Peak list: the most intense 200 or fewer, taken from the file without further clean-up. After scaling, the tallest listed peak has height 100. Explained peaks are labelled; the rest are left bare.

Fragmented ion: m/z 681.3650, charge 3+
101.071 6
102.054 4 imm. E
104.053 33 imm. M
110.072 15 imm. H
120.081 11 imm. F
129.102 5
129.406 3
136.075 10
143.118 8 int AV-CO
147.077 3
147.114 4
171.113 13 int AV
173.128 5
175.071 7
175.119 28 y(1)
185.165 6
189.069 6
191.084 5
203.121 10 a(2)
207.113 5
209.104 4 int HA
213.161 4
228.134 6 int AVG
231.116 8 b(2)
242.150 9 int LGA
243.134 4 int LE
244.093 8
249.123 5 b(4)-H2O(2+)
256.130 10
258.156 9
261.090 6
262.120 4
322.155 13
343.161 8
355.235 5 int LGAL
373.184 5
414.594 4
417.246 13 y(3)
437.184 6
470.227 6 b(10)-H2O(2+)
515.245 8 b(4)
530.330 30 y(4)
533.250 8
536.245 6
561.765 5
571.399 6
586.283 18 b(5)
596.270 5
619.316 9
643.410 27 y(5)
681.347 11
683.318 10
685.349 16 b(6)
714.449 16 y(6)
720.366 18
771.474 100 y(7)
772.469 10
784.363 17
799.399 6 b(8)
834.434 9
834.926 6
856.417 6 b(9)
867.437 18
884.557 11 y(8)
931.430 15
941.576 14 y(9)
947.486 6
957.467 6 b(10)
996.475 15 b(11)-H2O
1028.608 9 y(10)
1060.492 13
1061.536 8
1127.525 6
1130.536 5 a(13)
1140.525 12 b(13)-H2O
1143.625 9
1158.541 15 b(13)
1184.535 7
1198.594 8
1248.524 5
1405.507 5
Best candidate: MVFHAVGGGTGSGLGALLLER
Confidence: very strong
Modifications: none
Calculated monoisotopic mass: 2041.0779 Da
Explained intensity: 58%
Cleavages seen: 16 of 20
Peptide ends: one end was not made by the enzyme
Stretches of unproven order: M1-V2, F3-H4, L19-E20

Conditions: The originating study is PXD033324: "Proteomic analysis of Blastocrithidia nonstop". Proteomic analysis of the trypanosomatid Blastocrithidia nonstop (strain p57), which uses an unusual genetic code, was carried out to confirm that in-frame stop codons are translated. there are no comparison groups. Recorded for this sample: organism: Blastocrithidia nonstop; strain: p57; material: cells; extract: tryptic peptides (FASP). For digestion, trypsin was used. Instrument: LTQ Orbitrap Elite (fragmentation by HCD).